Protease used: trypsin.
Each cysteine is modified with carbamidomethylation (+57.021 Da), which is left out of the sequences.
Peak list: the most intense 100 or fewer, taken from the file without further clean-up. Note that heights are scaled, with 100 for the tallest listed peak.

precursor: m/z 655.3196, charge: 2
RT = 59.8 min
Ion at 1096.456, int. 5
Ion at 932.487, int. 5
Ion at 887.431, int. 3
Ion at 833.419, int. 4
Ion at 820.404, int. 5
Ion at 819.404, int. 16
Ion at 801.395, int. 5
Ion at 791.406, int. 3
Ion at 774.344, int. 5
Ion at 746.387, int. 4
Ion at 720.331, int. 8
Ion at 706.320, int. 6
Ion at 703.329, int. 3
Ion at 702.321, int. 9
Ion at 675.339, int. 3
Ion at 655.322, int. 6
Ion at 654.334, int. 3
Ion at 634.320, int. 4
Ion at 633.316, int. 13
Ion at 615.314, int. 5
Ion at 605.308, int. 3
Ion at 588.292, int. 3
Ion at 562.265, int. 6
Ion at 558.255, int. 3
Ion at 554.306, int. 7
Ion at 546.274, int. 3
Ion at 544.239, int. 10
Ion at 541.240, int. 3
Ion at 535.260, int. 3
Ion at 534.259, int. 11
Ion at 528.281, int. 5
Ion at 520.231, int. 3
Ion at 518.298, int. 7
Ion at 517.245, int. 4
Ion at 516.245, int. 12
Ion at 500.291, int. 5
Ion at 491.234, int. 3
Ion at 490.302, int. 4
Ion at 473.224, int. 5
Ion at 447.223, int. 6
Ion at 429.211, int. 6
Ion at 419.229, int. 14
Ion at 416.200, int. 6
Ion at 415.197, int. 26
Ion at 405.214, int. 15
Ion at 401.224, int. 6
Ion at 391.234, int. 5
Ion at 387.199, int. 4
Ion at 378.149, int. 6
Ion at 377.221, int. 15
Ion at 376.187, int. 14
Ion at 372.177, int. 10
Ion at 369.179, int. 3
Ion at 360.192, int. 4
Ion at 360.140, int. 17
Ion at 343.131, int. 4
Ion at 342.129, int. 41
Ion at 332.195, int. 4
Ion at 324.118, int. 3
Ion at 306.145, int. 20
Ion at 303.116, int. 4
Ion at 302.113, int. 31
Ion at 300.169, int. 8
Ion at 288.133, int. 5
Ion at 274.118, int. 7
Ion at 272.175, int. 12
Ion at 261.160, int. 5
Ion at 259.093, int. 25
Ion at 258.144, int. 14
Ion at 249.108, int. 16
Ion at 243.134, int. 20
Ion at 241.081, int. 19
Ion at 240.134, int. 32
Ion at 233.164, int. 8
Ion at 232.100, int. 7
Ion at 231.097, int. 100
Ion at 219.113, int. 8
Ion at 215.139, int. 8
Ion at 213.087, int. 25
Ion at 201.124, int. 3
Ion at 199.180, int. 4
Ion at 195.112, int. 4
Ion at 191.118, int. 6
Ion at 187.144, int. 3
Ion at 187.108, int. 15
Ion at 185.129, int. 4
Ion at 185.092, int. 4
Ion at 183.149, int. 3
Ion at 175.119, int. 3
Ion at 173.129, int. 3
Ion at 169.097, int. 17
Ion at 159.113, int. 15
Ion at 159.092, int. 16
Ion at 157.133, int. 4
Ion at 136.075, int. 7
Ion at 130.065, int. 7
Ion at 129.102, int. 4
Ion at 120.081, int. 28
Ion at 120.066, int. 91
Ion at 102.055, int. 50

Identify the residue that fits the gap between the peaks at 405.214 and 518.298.
Gap 113.084: leucine or isoleucine (L/I), residue mass 113.084.

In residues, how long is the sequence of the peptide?
The peptide has 11 residues.

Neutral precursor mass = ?
M = (m/z − 1.00728) × 2 = 1308.625 Da.

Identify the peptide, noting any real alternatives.
VSAFIDWIEET, near certain

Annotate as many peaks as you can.
y1-H2O at 102.055, y1 at 120.066, imm. F at 120.081, imm. W at 159.092, a2 at 159.113, b2-H2O at 169.097, b2 at 187.108, internal AF-CO at 191.118, internal IE-CO at 215.139, internal AF at 219.113, y2-H2O at 231.097, y2-H2O iso1 at 232.100, internal FI-CO at 233.164, b3-H2O at 240.134, internal EE-H2O at 241.081, internal IE at 243.134, y2 at 249.108, b3 at 258.144, internal EE at 259.093, internal FI at 261.160, internal WI-CO at 272.175, internal DW-CO at 274.118, internal SAF-H2O at 288.133, internal WI at 300.169, internal DW at 302.113, internal DW iso1 at 303.116, internal SAF at 306.145, internal AFI at 332.195, y3-H2O at 360.140, internal IEE at 372.177, internal FID at 376.187, a4 at 377.221, y3 at 378.149, b4-H2O at 387.199, b4 at 405.214, internal IDW at 415.197, internal IDW iso1 at 416.200, internal SAFI at 419.229, internal WIE at 429.211, internal AFID at 447.223, y4-H2O at 473.224, a5 at 490.302, y4 at 491.234, b5-H2O at 500.291, b5 at 518.298, internal IDWI at 528.281, internal DWIE at 544.239, internal WIEE at 558.255, internal FIDW at 562.265, b6-H2O at 615.314, prec²⁺ at 655.322, a7 at 791.406, b7-H2O at 801.395, b7 at 819.404, b7 iso1 at 820.404, b8 at 932.487

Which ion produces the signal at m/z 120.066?
m/z 120.066, ion y1, the last residue (T), charge 1+.

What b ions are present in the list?
b2, b3, b4, b5, b7 and b8.